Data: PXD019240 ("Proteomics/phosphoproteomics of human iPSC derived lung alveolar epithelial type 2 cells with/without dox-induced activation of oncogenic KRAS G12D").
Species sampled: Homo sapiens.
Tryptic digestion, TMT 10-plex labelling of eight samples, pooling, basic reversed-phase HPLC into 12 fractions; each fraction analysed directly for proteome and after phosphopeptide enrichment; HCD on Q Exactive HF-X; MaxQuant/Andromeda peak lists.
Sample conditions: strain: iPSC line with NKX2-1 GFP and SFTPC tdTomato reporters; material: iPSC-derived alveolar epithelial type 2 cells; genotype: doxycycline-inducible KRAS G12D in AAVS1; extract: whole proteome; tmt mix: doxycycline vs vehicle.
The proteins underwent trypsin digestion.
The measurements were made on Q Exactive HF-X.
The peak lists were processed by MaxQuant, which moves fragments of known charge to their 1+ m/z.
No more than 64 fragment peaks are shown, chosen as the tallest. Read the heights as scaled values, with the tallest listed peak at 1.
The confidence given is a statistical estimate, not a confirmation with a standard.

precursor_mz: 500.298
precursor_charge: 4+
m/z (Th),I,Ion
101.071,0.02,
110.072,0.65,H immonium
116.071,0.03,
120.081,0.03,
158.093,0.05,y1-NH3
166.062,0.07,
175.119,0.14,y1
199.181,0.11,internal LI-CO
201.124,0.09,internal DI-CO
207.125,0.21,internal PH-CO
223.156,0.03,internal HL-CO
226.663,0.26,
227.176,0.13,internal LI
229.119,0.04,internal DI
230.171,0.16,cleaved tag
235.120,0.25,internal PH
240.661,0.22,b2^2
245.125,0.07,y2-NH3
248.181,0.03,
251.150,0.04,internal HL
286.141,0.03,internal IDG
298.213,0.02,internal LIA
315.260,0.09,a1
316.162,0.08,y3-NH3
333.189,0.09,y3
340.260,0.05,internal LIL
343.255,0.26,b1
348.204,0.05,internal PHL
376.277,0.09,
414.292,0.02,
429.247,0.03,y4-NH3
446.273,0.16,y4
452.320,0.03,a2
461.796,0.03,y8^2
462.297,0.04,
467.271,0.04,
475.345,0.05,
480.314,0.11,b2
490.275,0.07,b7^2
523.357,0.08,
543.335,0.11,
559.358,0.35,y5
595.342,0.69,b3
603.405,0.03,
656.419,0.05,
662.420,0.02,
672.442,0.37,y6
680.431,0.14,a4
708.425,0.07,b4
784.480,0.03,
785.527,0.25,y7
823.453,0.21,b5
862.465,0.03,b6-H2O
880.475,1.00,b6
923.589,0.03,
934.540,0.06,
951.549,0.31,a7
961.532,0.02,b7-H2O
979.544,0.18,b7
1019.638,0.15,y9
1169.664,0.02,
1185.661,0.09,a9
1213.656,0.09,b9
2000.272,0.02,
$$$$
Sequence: [TMT6plex]-LHDIDGVPHLILIASR
Probability correct: 99%
Modifications: a TMT 6/10/11-plex tag on the N-terminus
Chemical formula: C88[13C]4H153N24[15N]O24
Intensity explained: 86%
Measured neutral mass: 1997.163 Da
Residues the ladder does not order: A14-S15